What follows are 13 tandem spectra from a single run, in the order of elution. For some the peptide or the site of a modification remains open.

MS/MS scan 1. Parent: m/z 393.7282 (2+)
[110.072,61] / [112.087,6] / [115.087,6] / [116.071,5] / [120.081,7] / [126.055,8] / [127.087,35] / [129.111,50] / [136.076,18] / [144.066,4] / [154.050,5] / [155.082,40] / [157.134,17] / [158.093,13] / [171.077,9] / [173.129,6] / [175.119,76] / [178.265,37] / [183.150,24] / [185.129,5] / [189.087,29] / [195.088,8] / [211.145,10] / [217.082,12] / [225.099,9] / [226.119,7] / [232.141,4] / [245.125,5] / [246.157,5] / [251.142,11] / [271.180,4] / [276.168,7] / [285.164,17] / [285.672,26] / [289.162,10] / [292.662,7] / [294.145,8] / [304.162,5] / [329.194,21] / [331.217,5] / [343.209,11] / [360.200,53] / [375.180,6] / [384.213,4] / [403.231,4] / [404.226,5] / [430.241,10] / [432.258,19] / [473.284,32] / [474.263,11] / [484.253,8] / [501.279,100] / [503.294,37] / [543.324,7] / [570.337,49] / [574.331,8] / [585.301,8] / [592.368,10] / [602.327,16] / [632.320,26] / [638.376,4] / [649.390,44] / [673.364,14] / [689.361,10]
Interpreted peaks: {"175.119": "y1", "304.162": "y2", "403.231": "y3", "602.327": "y5", "673.364": "y6", "185.129": "b2", "158.093": "y1-NH3", "585.301": "y5-NH3", "292.662": "y5-H2O^2+", "157.134": "a2", "112.087": "imm R-NH3"}
Matches:
1) IAQAVER: 0.60
2) LAQAVER: 0.30
Leucine and isoleucine cannot be told apart here.
Observed mass: 785.442 Da

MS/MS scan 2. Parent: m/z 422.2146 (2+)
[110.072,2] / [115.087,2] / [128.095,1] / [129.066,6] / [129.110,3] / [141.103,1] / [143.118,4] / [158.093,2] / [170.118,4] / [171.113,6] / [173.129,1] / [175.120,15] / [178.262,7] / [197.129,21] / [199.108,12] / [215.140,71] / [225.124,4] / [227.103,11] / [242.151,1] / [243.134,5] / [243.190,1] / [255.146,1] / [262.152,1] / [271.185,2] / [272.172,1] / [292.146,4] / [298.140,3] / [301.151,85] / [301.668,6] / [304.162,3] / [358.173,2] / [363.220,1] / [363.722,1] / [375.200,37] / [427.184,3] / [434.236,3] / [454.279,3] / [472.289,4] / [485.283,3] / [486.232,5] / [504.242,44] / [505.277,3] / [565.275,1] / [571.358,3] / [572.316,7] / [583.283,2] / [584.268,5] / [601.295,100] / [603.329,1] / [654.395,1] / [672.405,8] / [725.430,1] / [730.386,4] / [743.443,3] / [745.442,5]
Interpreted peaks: {"175.120": "y1", "304.162": "y2", "375.200": "y3", "504.242": "y4", "601.295": "y5", "301.151": "y5^2+", "243.134": "b2", "158.093": "y1-NH3", "358.173": "y3-NH3", "486.232": "y4-H2O", "583.283": "y5-H2O", "584.268": "y5-NH3", "292.146": "y5-H2O^2+", "225.124": "b2-H2O", "215.140": "a2", "199.108": "int PE-CO", "227.103": "int PE", "298.140": "int PEA", "427.184": "int PEAE"}
Matches:
1) EIPEAER: 0.90
Calculated monoisotopic mass: 842.4134 Da
Bond coverage: 5 of 6
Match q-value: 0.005
Observed mass: 842.415 Da

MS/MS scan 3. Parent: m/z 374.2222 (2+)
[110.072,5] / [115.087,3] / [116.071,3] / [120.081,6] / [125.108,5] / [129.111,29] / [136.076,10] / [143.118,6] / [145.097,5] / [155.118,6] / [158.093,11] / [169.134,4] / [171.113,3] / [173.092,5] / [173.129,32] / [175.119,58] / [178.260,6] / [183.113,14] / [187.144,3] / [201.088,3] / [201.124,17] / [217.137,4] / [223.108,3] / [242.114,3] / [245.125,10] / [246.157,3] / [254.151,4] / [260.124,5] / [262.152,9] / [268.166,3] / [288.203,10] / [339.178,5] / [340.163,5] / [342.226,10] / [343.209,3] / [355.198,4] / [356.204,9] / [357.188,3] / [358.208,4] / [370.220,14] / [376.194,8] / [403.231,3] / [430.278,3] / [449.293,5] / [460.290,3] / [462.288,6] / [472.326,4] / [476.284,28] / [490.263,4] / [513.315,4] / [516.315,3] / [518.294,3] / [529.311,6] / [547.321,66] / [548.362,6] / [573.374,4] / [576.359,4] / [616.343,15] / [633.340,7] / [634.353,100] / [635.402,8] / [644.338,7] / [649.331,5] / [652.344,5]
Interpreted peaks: {"175.119": "y1", "262.152": "y2", "476.284": "y4", "547.321": "y5", "634.353": "y6", "201.124": "b2", "158.093": "y1-NH3", "245.125": "y2-NH3", "358.208": "y3-NH3", "529.311": "y5-H2O", "616.343": "y6-H2O", "183.113": "b2-H2O", "254.151": "b3-H2O", "355.198": "b4-H2O", "173.129": "a2", "145.097": "int AT-CO", "173.092": "int AT", "242.114": "int SAT-H2O", "260.124": "int SAT"}
Matches:
1) LSATISR: 0.85
Calculated monoisotopic mass: 746.4287 Da
Bond coverage: 5 of 6
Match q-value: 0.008
Observed mass: 746.430 Da

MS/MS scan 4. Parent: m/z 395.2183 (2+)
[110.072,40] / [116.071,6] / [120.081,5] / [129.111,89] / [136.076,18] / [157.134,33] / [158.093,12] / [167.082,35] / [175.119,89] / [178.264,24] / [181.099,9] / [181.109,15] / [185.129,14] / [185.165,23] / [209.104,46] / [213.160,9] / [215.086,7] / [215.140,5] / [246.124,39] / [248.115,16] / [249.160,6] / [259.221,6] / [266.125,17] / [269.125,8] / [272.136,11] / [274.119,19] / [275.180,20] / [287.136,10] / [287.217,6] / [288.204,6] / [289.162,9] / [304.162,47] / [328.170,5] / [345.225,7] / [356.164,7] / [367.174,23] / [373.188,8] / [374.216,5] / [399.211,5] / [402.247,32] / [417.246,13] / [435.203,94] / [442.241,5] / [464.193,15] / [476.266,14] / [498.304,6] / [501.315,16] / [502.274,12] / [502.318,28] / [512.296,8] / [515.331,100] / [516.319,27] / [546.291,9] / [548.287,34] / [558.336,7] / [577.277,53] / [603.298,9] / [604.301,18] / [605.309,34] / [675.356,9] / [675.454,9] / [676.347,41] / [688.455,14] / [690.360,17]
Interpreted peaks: {"175.119": "y1", "345.225": "y3", "476.266": "y4", "605.309": "y5", "676.347": "y6", "185.129": "b2", "158.093": "y1-NH3", "157.134": "a2"}
Matches:
1) IAEMAVR: 0.85
Calculated monoisotopic mass: 788.4215 Da
Bond coverage: 5 of 6
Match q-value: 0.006
Observed mass: 788.422 Da

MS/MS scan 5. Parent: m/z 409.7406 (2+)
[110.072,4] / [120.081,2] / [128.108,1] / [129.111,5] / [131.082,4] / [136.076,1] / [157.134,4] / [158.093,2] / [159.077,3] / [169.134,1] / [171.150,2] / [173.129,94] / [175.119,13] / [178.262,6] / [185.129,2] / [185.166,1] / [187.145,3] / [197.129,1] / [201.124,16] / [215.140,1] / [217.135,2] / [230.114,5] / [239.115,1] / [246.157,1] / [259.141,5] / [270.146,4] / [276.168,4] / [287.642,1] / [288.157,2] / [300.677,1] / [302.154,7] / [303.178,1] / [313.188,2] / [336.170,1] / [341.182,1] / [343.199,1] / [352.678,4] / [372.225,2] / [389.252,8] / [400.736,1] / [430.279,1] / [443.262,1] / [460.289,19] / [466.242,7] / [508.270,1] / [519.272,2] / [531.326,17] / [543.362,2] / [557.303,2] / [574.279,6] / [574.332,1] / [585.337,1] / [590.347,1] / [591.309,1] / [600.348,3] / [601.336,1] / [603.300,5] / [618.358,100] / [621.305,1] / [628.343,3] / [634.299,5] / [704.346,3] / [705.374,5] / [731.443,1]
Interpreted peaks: {"175.119": "y1", "276.168": "y2", "389.252": "y3", "460.289": "y4", "531.326": "y5", "618.358": "y6", "731.443": "y7", "201.124": "b2", "288.157": "b3", "158.093": "y1-NH3", "259.141": "y2-NH3", "372.225": "y3-NH3", "443.262": "y4-NH3", "600.348": "y6-H2O", "601.336": "y6-NH3", "300.677": "y6-H2O^2+", "270.146": "b3-H2O", "341.182": "b4-H2O", "173.129": "a2", "400.736": "precursor-H2O^2+", "131.082": "int SA-CO", "157.134": "int AL-CO", "159.077": "int SA", "185.129": "int AL", "187.145": "int LT-CO", "197.129": "int LT-H2O", "215.140": "int LT", "230.114": "int SAA", "343.199": "int LSAA"}
Matches:
1) SLSAALTR: 0.99
Calculated monoisotopic mass: 817.4658 Da
Bond coverage: 7 of 7
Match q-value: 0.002
Observed mass: 817.467 Da

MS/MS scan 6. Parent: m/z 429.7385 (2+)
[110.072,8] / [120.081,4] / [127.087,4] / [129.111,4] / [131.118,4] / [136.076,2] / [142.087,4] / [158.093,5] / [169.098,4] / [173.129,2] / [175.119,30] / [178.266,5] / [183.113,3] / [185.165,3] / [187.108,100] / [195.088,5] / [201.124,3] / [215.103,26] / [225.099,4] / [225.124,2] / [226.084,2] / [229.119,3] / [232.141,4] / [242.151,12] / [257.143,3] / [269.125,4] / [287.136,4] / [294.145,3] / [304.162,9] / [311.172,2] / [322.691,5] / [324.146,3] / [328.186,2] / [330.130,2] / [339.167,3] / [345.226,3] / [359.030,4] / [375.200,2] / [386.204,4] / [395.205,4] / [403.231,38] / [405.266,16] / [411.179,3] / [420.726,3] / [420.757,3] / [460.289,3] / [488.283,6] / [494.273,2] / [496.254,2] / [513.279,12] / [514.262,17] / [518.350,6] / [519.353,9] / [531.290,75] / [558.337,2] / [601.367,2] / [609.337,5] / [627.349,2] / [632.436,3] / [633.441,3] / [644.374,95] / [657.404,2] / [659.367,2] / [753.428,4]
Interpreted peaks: {"175.119": "y1", "304.162": "y2", "403.231": "y3", "531.290": "y4", "644.374": "y5", "322.691": "y5^2+", "215.103": "b2", "328.186": "b3", "158.093": "y1-NH3", "287.136": "y2-NH3", "386.204": "y3-NH3", "513.279": "y4-H2O", "514.262": "y4-NH3", "257.143": "y4-H2O^2+", "627.349": "y5-NH3", "187.108": "a2", "201.124": "int VE-CO", "229.119": "int VE", "242.151": "int IQ"}
Matches:
1) DVIQVER: 0.85
Calculated monoisotopic mass: 857.4607 Da
Bond coverage: 5 of 6
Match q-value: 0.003
Observed mass: 857.462 Da

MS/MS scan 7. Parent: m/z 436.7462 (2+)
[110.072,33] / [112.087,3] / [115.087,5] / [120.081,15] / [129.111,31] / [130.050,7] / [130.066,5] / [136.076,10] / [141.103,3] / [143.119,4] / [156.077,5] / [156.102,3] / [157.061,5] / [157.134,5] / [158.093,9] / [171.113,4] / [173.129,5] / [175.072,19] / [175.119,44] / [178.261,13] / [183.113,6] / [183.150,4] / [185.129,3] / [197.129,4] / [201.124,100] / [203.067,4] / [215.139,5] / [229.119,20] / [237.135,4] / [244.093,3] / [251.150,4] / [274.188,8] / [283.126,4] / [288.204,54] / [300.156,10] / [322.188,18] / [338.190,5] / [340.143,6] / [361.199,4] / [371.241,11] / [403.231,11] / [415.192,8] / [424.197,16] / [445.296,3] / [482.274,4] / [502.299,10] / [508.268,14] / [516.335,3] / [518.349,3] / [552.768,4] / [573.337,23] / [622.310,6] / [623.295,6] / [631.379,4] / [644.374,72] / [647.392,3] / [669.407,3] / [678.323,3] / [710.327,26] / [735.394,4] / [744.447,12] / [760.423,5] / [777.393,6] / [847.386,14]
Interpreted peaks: {"175.119": "y1", "288.204": "y2", "403.231": "y3", "502.299": "y4", "573.337": "y5", "644.374": "y6", "229.119": "b2", "300.156": "b3", "158.093": "y1-NH3", "201.124": "a2", "143.119": "int AV-CO", "157.134": "int IA-CO", "171.113": "int AV", "185.129": "int IA", "112.087": "imm R-NH3"}
Matches:
1) DIAAVDLR: 0.95
Calculated monoisotopic mass: 871.4763 Da
Bond coverage: 6 of 7
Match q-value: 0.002
Observed mass: 871.478 Da
Another precursor seems to contribute: DSGSLHSDFWR/3 at m/z 436.20, with b2 203.067, y2 361.199, y3 508.268, y4 623.295, y5 710.327, y6 847.386

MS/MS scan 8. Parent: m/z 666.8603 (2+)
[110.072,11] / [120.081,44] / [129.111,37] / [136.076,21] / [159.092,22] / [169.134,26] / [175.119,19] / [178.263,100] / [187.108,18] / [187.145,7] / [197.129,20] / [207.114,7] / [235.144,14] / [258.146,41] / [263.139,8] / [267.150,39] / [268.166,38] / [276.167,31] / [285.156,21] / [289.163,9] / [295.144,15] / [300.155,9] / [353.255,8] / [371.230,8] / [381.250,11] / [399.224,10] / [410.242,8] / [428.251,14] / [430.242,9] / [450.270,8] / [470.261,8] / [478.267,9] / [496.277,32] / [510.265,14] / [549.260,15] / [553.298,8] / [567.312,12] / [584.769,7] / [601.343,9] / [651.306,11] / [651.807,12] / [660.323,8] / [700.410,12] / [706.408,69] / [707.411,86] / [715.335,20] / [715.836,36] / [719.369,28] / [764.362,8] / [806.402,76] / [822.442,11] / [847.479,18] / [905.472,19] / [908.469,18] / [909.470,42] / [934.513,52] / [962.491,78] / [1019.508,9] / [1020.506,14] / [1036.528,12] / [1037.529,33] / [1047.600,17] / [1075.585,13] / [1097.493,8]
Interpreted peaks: {"175.119": "y1", "276.167": "y2", "549.260": "y5", "719.369": "y7", "806.402": "y8", "905.472": "y9", "962.491": "y10", "1075.585": "y11", "258.146": "b3", "371.230": "b4", "428.251": "b5", "410.242": "b5-H2O"}
Matches:
1) SGLLGVSGISADTR: 0.99
Calculated monoisotopic mass: 1331.7045 Da
Bond coverage: 8 of 13
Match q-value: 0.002
Observed mass: 1331.706 Da

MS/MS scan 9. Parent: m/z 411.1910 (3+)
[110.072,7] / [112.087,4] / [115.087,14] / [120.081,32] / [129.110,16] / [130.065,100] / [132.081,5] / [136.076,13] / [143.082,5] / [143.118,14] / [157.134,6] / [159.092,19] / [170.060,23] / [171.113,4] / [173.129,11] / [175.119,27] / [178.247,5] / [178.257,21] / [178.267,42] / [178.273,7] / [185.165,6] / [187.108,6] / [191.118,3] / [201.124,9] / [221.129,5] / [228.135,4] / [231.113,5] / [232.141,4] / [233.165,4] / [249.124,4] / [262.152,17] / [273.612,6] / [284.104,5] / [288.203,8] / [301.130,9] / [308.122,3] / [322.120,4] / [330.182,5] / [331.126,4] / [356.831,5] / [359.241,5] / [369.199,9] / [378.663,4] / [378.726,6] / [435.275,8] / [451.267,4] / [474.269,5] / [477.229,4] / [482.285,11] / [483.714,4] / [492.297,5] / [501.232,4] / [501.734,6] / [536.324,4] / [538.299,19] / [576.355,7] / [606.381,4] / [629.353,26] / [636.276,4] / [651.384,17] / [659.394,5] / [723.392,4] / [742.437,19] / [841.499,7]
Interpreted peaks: no assignments
Matches: not identified
Observed mass: 1230.551 Da

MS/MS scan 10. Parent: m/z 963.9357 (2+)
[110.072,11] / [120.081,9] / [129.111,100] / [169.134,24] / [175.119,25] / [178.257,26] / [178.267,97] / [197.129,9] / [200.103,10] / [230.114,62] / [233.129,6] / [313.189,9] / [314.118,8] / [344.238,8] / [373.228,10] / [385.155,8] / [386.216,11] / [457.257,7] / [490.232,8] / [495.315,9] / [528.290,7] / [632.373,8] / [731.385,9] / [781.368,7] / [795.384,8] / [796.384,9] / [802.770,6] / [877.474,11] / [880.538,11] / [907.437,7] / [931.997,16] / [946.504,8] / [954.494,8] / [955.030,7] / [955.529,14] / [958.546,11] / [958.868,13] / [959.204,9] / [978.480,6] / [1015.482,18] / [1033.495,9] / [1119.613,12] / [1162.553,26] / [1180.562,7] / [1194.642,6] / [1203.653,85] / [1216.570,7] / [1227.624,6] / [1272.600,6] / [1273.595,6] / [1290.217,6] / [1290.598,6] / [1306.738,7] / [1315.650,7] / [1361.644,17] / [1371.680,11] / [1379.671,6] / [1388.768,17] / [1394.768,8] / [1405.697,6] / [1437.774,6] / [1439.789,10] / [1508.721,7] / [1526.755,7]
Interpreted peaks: no assignments
Matches: unknown
Observed mass: 1925.857 Da

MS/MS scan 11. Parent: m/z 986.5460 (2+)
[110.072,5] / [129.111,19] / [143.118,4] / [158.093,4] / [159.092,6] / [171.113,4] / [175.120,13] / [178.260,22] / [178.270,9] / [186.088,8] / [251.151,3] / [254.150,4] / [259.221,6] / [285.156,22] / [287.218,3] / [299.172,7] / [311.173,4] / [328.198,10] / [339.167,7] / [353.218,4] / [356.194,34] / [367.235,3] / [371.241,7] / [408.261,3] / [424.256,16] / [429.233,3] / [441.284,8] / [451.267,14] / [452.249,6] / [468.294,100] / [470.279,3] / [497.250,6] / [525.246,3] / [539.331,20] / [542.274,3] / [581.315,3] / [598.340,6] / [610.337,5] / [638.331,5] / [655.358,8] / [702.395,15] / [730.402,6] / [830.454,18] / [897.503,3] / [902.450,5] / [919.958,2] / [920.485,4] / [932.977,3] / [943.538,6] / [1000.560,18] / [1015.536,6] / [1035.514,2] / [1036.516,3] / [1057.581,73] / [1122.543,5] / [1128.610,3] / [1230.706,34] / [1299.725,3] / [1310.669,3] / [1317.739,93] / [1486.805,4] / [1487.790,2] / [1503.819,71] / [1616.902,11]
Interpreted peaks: no assignments
Matches: unidentified
Observed mass: 1971.077 Da

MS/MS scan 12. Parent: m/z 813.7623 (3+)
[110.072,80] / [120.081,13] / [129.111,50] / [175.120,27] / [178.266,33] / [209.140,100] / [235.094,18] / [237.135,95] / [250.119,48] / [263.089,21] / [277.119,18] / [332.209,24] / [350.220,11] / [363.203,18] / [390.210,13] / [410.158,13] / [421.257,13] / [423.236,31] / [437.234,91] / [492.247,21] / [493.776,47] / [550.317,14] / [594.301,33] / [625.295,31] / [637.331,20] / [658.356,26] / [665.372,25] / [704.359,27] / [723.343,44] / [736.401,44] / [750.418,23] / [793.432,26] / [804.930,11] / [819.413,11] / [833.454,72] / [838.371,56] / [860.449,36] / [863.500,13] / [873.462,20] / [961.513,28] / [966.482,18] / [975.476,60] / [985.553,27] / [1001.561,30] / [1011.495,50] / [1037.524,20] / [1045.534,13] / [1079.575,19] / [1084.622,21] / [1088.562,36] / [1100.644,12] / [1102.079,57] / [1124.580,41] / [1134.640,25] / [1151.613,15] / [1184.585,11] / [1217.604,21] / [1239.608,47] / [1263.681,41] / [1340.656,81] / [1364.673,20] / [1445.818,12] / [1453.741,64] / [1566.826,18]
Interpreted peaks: no assignments
Matches: unassigned
Observed mass: 2438.265 Da

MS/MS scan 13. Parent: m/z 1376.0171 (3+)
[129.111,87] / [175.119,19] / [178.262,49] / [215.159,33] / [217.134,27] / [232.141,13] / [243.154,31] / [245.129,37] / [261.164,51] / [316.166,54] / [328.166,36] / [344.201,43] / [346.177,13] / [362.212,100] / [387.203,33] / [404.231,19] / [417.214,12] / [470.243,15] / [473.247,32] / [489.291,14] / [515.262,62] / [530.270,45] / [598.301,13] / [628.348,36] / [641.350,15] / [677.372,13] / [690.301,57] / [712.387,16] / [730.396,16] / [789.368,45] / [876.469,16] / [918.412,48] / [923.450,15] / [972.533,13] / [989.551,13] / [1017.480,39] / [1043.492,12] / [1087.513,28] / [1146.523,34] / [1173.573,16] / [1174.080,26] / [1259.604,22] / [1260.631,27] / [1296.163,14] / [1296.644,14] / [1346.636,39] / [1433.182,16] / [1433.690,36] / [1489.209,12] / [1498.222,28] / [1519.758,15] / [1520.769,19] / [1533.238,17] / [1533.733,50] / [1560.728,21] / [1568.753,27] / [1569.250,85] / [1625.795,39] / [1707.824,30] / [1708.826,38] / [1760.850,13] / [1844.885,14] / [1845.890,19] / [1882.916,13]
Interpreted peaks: no assignments
Matches: no reliable match
Observed mass: 4125.029 Da

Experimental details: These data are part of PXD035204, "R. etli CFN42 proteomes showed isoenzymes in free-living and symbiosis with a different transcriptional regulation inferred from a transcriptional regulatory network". Source species: Rhizobium etli CFN 42. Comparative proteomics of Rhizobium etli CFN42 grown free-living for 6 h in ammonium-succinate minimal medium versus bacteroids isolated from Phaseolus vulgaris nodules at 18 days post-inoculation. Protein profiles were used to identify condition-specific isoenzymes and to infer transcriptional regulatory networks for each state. Sample conditions: strain: CFN42; material: free-living cells; setting: free-living culture; time: 6 h growth; medium: minimal medium with ammonium chloride and succinate. The sample was digested using trypsin. The mass spectrometer used was LTQ, with HCD as the fragmentation method.